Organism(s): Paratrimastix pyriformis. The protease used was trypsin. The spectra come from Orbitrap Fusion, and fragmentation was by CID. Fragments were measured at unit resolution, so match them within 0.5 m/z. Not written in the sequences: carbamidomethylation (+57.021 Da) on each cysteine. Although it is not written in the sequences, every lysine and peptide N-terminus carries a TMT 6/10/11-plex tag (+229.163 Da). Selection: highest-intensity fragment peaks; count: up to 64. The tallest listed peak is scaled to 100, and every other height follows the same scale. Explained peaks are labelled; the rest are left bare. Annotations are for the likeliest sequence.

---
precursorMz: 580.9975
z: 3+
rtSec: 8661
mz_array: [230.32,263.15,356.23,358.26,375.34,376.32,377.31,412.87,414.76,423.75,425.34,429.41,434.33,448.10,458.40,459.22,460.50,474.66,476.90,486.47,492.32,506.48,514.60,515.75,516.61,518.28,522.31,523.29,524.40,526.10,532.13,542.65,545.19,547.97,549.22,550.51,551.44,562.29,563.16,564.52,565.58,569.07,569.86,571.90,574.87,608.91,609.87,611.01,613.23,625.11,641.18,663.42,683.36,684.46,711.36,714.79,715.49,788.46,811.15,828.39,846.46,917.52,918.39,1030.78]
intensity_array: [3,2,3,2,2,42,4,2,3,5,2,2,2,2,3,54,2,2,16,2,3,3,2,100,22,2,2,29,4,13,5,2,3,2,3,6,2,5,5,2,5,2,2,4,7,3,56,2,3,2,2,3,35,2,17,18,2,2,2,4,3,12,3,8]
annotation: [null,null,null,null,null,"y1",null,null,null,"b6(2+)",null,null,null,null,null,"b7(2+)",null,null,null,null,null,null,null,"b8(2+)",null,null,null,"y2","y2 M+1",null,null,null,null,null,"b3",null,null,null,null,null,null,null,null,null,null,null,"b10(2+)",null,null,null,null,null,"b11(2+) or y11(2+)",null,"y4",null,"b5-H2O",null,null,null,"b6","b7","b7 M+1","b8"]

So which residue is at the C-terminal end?
K (lysine).

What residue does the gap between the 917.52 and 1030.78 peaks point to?
They sit 113.26 apart, and that matches leucine or isoleucine (L/I) (residue mass 113.08).

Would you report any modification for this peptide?
No, none to report.

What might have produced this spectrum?
1) FGDPSIALMGFK (very high, 99%)

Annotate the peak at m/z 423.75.
The identity of the m/z 423.75 peak is b6(2+): the first 6 residues (FGDPSI), charge 2+.

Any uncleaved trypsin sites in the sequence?
None present.

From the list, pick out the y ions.
y1, y2 and y4.